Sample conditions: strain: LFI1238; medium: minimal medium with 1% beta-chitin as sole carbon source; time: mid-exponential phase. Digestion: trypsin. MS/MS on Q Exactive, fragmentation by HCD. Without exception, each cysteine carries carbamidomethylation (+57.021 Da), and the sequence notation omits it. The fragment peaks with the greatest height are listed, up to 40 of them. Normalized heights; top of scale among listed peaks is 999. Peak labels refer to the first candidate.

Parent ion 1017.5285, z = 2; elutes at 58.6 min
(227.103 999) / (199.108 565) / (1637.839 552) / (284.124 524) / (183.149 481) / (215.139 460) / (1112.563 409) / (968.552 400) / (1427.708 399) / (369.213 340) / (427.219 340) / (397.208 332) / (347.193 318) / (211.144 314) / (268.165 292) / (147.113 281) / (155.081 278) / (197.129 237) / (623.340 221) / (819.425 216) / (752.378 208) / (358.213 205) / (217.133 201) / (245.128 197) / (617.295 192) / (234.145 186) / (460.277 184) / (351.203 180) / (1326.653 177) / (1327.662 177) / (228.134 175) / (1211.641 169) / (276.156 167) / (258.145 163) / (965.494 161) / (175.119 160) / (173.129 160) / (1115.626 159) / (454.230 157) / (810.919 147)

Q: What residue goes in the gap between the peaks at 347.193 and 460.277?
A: A gap of 113.084 fits leucine or isoleucine (L/I), residue mass 113.084.

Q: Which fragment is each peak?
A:
  1637.84 y14
  284.12 internal-GPE
  1112.56 y9
  1427.71 y12
  369.21 a4
  427.22 internal-PLTD
  397.21 b4
  347.19 y3
  268.17 b3
  147.11 y1
  623.34 y5
  819.43 y14^2+
  752.38 y6
  460.28 y4
  1326.65 y11
  1327.66 y11 iso1
  1211.64 y10
  276.16 y2
  258.15 y2-H2O
  965.49 y8
  810.92 y14-NH3^2+

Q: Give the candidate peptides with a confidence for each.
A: LGPEPLTDVFNVEYLAEK, secure

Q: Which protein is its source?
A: Formamidopyrimidine-DNA glycosylase (mutM, B6EPB5), residues 129 to 146.